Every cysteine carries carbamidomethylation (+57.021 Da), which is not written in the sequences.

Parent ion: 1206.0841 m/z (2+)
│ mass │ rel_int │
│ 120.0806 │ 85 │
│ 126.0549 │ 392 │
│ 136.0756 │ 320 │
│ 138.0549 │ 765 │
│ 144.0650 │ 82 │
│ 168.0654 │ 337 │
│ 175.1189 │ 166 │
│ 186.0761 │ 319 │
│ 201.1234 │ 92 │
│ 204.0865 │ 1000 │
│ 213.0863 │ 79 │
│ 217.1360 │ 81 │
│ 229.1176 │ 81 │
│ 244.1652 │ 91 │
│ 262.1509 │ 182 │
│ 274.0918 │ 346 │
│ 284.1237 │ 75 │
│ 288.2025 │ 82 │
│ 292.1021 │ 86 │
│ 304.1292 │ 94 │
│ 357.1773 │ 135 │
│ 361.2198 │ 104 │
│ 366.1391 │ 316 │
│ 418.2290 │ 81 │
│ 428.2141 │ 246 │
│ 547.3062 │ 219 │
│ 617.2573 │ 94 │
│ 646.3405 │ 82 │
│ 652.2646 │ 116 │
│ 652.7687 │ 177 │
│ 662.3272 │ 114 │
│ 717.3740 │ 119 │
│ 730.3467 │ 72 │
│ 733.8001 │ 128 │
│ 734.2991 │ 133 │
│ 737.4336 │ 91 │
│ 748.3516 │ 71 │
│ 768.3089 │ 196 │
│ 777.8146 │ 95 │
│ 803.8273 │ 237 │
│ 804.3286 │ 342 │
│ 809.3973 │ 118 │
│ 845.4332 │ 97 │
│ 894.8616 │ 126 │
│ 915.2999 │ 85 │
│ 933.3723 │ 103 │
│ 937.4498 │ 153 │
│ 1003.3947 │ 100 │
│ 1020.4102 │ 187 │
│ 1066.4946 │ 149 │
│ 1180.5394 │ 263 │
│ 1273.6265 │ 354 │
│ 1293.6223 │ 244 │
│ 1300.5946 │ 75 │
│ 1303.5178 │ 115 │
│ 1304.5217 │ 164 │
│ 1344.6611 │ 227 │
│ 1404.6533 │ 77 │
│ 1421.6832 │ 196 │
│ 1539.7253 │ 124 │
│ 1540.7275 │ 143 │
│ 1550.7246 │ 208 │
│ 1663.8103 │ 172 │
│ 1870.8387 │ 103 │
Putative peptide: MLN[+0.9840]TSSLLEQLNEQFN[+0.9840]WVSR
Confidence: fairly high, 90%
Modifications: deamidation on N3 and deamidation on N16; Formula: C105H163N27O36S; Matched intensity: 23%; Backbone bonds with an ion: 12 of 19; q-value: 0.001; Source protein: Clusterin (CLU, P10909); Residues whose order the peaks leave open: M1-L7, N16-W17
Peak identities: imm(F) = 120.0806 | y1+ = 175.1189 | a2+ = 217.1360 | y2+ = 262.1509 | int LNE = 357.1773 | y3+ = 361.2198 | b6-H2O+ = 617.2573 | y5+ = 662.3272 | b7-H2O+ = 730.3467 | b7+ = 748.3516 | y6+ = 809.3973 | y7+ = 937.4498 | y8+ = 1066.4946 | y9+ = 1180.5394 | y10+ = 1293.6223 | y11-NH3+ = 1404.6533 | y11+ = 1421.6832 | y12+ = 1550.7246 | y13+ = 1663.8103

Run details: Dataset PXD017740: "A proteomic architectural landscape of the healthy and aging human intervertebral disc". Sample source (organism): Homo sapiens. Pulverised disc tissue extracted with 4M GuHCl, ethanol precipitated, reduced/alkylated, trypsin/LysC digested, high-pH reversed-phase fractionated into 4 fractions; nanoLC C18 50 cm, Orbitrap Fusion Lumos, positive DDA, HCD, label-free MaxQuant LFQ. Sample details: material: intervertebral disc; extract: 4M guanidine hydrochloride extract, tryptic peptides; fraction: high pH reversed-phase fraction 2. Proteins were subjected to digestion with trypsin. Note that the data were acquired on Orbitrap Fusion Lumos with HCD fragmentation.